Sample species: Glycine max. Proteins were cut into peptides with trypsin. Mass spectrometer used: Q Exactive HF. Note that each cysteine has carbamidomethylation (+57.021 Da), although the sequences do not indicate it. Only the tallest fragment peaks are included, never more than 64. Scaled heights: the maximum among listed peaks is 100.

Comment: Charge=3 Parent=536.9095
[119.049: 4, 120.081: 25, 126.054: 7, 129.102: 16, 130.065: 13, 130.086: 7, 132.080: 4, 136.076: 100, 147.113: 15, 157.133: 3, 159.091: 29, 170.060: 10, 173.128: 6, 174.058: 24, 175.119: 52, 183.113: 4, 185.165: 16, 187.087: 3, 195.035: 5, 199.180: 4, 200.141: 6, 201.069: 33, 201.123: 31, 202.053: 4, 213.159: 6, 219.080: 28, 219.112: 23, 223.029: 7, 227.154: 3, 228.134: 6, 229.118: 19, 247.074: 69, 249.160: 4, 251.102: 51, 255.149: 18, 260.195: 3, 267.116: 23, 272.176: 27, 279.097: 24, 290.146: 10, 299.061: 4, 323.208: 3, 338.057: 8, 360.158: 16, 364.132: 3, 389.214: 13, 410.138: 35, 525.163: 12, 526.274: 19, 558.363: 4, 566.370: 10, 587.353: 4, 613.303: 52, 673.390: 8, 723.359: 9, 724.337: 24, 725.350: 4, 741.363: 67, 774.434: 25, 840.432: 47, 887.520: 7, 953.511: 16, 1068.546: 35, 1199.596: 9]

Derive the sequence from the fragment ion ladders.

The neutral mass is 1607.707 Da for the 3+ precursor at m/z 536.9095.

The y series is read from the C-terminus and starts from water plus a proton (19.018):
y1 175.119: +156.101 = R
y2 290.146: +115.027 = D
y3 389.214: +99.068 = V
y4 526.274: +137.060 = H
y5 613.303: +87.029 = S
y6 741.363: +128.060 = Q
y7 840.432: +99.069 = V
y8 953.511: +113.079 = L/I
y9 1068.546: +115.035 = D
Spacing between the final y ion and MH+: 540.17 = a stretch that the mass alone does not identify

b ladder, read from the N-terminal end, beginning with a proton (1.007):
b2 247.074: +246.067 = possibly D + M (order not shown)
b3 410.138: +163.064 = Y

Given the precursor mass, the b ion at 410.138 and the y ion at 1068.546 break bonds that are 131.04 apart: M

The steps fix [gap 246.067]YMDLVQSHVDR, where a mass stands for residues that they leave open. L stands for leucine or isoleucine, which have the same mass.

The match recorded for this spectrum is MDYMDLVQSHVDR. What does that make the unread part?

246.067 = MD (calculated 246.067)
Peptide mass: 1607.707 Da (calculated).

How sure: 99%
Explained peaks: 175.12: y1; 290.15: y2; 389.21: y3; 526.27: y4; 613.30: y5; 741.36: y6; 840.43: y7; 953.51: y8; 1068.55: y9; 247.07: b2; 410.14: b3; 723.36: y6-18; 724.34: y6-17; 219.08: a2; 185.17: int(LV-28); 200.14: int(VQ-28); 201.12: int(DL-28); 213.16: int(LV); 228.13: int(VQ); 229.12: int(DL); 251.10: int(DY-28); 279.10: int(DY); 360.16: int(MDL); 525.16: int(DYMD); 136.08: immonium Y